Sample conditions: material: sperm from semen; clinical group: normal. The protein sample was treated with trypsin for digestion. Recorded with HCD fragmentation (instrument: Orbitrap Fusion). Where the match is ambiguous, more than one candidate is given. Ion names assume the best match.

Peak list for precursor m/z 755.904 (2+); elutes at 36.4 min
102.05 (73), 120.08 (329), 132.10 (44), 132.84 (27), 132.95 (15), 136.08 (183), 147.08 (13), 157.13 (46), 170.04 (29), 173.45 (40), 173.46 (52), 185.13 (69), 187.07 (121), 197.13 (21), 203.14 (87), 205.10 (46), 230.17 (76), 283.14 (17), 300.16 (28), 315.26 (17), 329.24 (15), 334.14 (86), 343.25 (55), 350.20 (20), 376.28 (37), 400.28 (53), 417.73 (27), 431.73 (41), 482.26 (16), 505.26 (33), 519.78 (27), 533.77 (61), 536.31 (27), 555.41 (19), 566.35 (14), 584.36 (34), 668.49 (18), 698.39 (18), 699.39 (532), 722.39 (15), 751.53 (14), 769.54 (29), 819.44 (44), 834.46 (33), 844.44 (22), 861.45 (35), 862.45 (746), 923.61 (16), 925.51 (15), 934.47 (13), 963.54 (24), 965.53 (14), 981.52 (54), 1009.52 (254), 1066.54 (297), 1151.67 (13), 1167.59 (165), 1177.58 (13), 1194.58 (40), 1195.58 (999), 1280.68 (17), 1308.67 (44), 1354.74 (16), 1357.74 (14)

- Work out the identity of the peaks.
  132.10 = y(1)+; 203.14 = y(2)+; 343.25 = b(1)+; 400.28 = b(2)+; 584.36 = b(4)+; 699.39 = b(5)+; 862.45 = b(6)+; 1009.52 = b(7)+; 1066.54 = b(8)+; 1195.58 = b(9)+; 1308.67 = b(10)+; 185.13 = y(2)-H2O+; 566.35 = b(4)-H2O+; 844.44 = b(6)-H2O+; 1177.58 = b(9)-H2O+; 315.26 = a(1)+; 834.46 = a(6)+; 981.52 = a(7)+; 1167.59 = a(9)+; 1280.68 = a(10)+; 187.07 = int. GE; 205.10 = int. FG; 300.16 = int. GEI; 334.14 = int. FGE; 102.05 = imm. E; 120.08 = imm. F; 136.08 = imm. Y; 230.17 = intact tag

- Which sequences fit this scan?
    [TMT6plex]-LGPSDYFGEIAL (0.99)

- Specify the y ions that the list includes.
  y1 and y2.